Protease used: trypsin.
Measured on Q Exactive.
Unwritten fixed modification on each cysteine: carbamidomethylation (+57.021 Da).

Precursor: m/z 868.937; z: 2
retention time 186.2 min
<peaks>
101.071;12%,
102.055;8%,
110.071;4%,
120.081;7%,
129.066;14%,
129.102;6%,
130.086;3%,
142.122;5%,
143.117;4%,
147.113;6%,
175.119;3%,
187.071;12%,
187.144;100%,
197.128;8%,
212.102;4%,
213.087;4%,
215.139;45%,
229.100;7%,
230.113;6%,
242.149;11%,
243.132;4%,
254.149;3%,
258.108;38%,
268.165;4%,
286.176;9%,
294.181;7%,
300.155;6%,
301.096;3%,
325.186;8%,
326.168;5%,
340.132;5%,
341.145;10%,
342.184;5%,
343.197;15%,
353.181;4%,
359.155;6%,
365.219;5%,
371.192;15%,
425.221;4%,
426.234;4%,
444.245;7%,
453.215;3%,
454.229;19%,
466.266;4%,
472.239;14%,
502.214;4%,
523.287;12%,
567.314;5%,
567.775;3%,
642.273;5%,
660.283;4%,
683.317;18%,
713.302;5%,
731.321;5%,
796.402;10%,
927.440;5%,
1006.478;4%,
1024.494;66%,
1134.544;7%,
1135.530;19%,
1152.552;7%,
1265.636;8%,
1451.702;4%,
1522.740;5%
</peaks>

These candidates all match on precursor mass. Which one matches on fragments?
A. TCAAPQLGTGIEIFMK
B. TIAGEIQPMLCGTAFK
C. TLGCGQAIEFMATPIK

Result: B, TIAGEIQPMLCGTAFK.

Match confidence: 0.99
Peak identities: 101.071 (immonium Q), 102.055 (immonium E), 120.081 (immonium F), 129.066 (AG internal), 129.102 (y1-H2O), 130.086 (y1-NH3), 147.113 (y1), 187.071 (GE internal), 187.144 (a2), 197.128 (b2-H2O), 212.102 (GTA-H2O internal), 215.139 (b2), 229.100 (PM internal), 230.113 (GTA internal), 242.149 (IQ internal), 243.132 (EI internal), 258.108 (AGE internal), 268.165 (b3-H2O), 286.176 (b3), 294.181 (y2), 300.155 (GEI internal), 325.186 (b4-H2O), 342.184 (PML internal), 343.197 (b4), 353.181 (EIQ-H2O internal), 365.219 (y3), 371.192 (EIQ internal), 444.245 (a5), 454.229 (b5-H2O), 466.266 (y4), 472.239 (b5), 502.214 (PMLC internal), 523.287 (y5), 567.314 (b6-H2O), 567.775 (y10-H2O²⁺), 660.283 (PMLCGT internal), 683.317 (y6), 796.402 (y7), 927.440 (y8), 1006.478 (y9-H2O), 1024.494 (y9), 1134.544 (y10-H2O), 1135.530 (y10-NH3), 1152.552 (y10), 1265.636 (y11), 1451.702 (y13), 1522.740 (y14)